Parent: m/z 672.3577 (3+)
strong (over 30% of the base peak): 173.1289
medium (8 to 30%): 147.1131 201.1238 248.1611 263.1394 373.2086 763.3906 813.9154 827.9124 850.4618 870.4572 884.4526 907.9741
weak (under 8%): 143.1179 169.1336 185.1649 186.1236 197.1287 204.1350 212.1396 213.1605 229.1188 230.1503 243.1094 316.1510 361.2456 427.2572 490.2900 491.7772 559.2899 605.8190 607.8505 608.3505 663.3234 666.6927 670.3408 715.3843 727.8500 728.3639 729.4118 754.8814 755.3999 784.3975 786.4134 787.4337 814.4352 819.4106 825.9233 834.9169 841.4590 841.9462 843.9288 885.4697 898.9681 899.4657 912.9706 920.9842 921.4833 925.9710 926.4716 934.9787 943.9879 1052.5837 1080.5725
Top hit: SLDNQDARVAARIDEITK [90%]
PTMs: none | Chemical formula: C83H143N27O31 | Monoisotopic mass: 2014.0443 Da | Precursor error: +3.4 ppm | Bonds covered: 7 of 17 | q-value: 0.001 | Protein: Putative Tol-Pal system protein YbgF (Modular protein) (NITMOv2_3694, A0A0K2GGL8) | Organism: Nitrospira moscoviensis
Peak labels: 147.1131 (y1), 173.1289 (a2), 201.1238 (b2), 229.1188 (int. LD), 230.1503 (y2-H2O), 243.1094 (int. NQ), 248.1611 (y2), 316.1510 (b3), 361.2456 (y3), 490.2900 (y4), 729.4118 (y13++), 754.8814 (b14-NH3++), 763.3906 (b14++), 827.9124 (b15++), 841.4590 (y15-H2O++), 841.9462 (y15-NH3++), 850.4618 (y15++), 884.4526 (b16++), 898.9681 (y16-H2O++), 899.4657 (y16-NH3++), 907.9741 (y16++), 925.9710 (b17-H2O++), 926.4716 (b17-NH3++), 934.9787 (b17++)

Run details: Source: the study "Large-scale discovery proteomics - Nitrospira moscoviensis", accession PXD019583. The sample under study is from Nitrospira moscoviensis. Experimental condition: strain: M-1; genome: NZ_CP011801.1; material: cells; medium: NOB mineral salts medium with nitrite; setting: membrane bioreactor, steady state; extract: membrane protein fraction (DDM solubilised). Peptides were generated by digestion with trypsin. Measured on Q Exactive.